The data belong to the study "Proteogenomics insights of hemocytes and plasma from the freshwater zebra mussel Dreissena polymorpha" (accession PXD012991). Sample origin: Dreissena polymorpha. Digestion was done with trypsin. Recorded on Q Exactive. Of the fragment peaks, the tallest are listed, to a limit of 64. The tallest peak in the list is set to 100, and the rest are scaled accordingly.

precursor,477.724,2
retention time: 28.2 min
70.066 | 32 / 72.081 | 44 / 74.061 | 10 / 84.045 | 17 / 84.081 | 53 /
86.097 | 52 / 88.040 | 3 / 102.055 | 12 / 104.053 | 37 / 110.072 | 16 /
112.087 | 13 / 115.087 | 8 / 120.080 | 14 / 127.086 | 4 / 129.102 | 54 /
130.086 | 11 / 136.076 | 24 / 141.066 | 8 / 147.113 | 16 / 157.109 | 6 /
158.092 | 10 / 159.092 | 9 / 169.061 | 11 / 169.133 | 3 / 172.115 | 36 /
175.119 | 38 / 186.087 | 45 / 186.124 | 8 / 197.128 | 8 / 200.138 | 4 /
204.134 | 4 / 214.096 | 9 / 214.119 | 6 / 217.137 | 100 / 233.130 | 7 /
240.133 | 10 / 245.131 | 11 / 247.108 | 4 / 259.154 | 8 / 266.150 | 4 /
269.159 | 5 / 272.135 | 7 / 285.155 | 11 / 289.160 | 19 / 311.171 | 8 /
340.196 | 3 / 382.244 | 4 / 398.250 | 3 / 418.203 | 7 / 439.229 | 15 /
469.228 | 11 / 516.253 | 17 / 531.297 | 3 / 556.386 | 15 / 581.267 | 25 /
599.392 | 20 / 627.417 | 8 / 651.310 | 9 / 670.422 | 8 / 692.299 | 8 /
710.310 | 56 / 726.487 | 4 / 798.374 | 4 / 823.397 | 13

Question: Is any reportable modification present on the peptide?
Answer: Negative.

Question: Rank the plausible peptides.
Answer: MIEYENR, probability 99%

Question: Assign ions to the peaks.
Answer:
217.137: a2
710.310: y5
86.097: Imm-L/I
175.119: y1
104.053: Imm-M
581.267: y4
136.076: Imm-Y
289.160: y2
84.045: Imm-E-H2O
823.397: y6
112.087: Imm-R-NH3
102.055: Imm-E
245.131: b2
158.092: y1-NH3
692.299: y5-H2O
272.135: y2-NH3
418.203: y3
157.109: y1-H2O
Probable co-eluting peptide: RFPDYTR [z=2] - y3 439.229, b4 516.253, y5 651.310, y6 798.374